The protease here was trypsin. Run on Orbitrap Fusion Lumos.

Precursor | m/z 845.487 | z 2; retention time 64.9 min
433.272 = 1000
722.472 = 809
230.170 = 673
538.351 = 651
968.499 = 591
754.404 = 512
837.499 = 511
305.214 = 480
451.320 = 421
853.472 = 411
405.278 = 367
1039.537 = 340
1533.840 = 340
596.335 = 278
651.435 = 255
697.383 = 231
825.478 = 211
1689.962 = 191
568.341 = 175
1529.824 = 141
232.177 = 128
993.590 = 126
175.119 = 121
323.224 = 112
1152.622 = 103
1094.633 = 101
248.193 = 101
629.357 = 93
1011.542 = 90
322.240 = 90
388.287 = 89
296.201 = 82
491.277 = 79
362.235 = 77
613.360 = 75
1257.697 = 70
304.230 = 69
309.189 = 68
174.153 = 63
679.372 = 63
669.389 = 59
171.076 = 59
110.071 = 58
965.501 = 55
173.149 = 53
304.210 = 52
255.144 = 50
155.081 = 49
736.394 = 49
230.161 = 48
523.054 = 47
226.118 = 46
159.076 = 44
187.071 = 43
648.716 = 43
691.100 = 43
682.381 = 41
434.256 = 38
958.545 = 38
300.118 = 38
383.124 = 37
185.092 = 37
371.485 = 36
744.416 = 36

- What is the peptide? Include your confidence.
  [TMTpro]-QYTGVN[Deamidated]AISK[TMTpro] (confident)

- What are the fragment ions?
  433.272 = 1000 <b1>
722.472 = 809 <y4>
230.170 = 673 <?>
538.351 = 651 <y2>
968.499 = 591 <b6>
754.404 = 512 <b4>
837.499 = 511 <y5>
305.214 = 480 <whole tag>
451.320 = 421 <y1>
853.472 = 411 <b5>
405.278 = 367 <a1>
1039.537 = 340 <b7>
1533.840 = 340 <?>
596.335 = 278 <b2>
651.435 = 255 <y3>
697.383 = 231 <b3>
825.478 = 211 <a5>
1689.962 = 191 <prec>
568.341 = 175 <a2>
1529.824 = 141 <?>
232.177 = 128 <?>
993.590 = 126 <y7>
175.119 = 121 <?>
323.224 = 112 <?>
1152.622 = 103 <b8>
1094.633 = 101 <y8>
248.193 = 101 <?>
629.357 = 93 <y9++>
1011.542 = 90 <a7>
322.240 = 90 <?>
388.287 = 89 <?>
296.201 = 82 <?>
491.277 = 79 <?>
362.235 = 77 <?>
613.360 = 75 <?>
1257.697 = 70 <y9>
304.230 = 69 <?>
309.189 = 68 <?>
174.153 = 63 <?>
679.372 = 63 <b3-H2O>
669.389 = 59 <a3>
171.076 = 59 <?>
110.071 = 58 <?>
965.501 = 55 <?>
173.149 = 53 <?>
304.210 = 52 <?>
255.144 = 50 <?>
155.081 = 49 <?>
736.394 = 49 <b4-H2O>
230.161 = 48 <?>
523.054 = 47 <?>
226.118 = 46 <?>
159.076 = 44 <int(TG)>
187.071 = 43 <int(N[Deamidated]A)>
648.716 = 43 <?>
691.100 = 43 <?>
682.381 = 41 <?>
434.256 = 38 <?>
958.545 = 38 <?>
300.118 = 38 <?>
383.124 = 37 <?>
185.092 = 37 <?>
371.485 = 36 <?>
744.416 = 36 <?>

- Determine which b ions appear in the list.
  b1, b2, b3, b4, b5, b6, b7 and b8.

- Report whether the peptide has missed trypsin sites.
  It has none.

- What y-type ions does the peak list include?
  y1, y2, y3, y4, y5, y7, y8 and y9.

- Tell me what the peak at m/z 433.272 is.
  m/z 433.272 represents b1, namely the first residue (Q), charge 1+.